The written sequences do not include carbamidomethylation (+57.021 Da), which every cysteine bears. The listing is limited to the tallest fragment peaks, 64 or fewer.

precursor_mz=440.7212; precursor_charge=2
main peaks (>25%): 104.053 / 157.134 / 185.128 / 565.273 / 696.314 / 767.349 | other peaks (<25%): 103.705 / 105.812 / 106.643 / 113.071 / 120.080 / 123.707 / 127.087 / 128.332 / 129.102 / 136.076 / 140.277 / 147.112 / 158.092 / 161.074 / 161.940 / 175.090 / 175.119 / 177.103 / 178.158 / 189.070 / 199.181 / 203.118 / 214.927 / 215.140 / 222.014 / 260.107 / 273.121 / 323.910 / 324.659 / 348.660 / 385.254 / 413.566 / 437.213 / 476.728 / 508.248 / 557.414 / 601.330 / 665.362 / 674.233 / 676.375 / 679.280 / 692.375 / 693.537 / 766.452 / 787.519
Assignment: IAMGAFDR
ID confidence: confident
Error: +0.7 ppm
Bond coverage: 6 of 7
Protein match: Medium-chain specific acyl-CoA dehydrogenase, mitochondrial (Acadm, P45952)
Protein positions: 272-279
Species: Mus musculus
Order taken from the database: F6-D7
Annotation:
y6 696.314
y7 767.349
y5 565.273
a2 157.134
b2 185.128
imm(M) 104.053
y1 175.119
y4 508.248
imm(F) 120.080
y3 437.213
int. AMG 260.107
int. MG 189.070
y6^2 348.660
y6-NH3 679.280
y2-NH3 273.121
y1-NH3 158.092
int. MG-CO 161.074

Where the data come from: Taxon: Mus musculus. Digestion of the proteins employed trypsin.